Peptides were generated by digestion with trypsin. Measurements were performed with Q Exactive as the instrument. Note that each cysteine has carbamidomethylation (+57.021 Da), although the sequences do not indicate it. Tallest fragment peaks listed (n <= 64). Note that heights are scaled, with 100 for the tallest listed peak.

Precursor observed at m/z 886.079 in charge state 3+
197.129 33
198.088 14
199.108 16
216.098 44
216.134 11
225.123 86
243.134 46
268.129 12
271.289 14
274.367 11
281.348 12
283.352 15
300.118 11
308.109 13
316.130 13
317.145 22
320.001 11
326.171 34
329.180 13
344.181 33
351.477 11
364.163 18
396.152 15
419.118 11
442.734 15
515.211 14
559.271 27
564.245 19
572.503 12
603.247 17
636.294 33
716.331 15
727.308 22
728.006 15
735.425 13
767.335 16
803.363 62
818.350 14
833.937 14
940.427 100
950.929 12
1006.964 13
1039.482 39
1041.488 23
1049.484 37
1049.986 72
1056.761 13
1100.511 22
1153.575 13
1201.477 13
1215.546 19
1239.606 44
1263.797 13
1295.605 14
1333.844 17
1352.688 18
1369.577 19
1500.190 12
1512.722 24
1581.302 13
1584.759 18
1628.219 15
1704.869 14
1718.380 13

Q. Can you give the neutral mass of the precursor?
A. With 1.00728 as the proton mass, (m/z − 1.00728) × 3 = 2655.215 Da.

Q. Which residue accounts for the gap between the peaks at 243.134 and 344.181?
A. The peaks are 101.047 apart, matching threonine (T) with residue mass 101.048.

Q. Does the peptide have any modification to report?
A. Yes, this peptide has acetylation on the N-terminus.

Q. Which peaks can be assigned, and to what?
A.
603.25  y4
716.33  y5
803.36  y6
940.43  y7
1039.48  y8
1239.61  y10
1352.69  y11
1512.72  y12
1049.48  y18++
243.13  b2
344.18  b3
559.27  b5
225.12  b2-H2O
326.17  b3-H2O
198.09  TN-H2O internal
199.11  TP internal
216.10  TN internal
317.15  TNT internal
329.18  ITN internal
515.21  PTSND internal
1049.99  y18++ 13C

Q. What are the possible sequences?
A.
  (ac)-SITNTPTSNDACLSIVHSLMCHR [0.99]

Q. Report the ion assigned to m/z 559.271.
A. Peak m/z 559.271 -> b5: the first 5 residues (SITNT), charge 1+.

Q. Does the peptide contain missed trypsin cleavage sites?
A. No.

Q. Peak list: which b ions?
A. b2, b3 and b5.

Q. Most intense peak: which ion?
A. You are looking at y7 at m/z 940.427, which corresponds to the last 7 residues (HSLMCHR), charge 1+.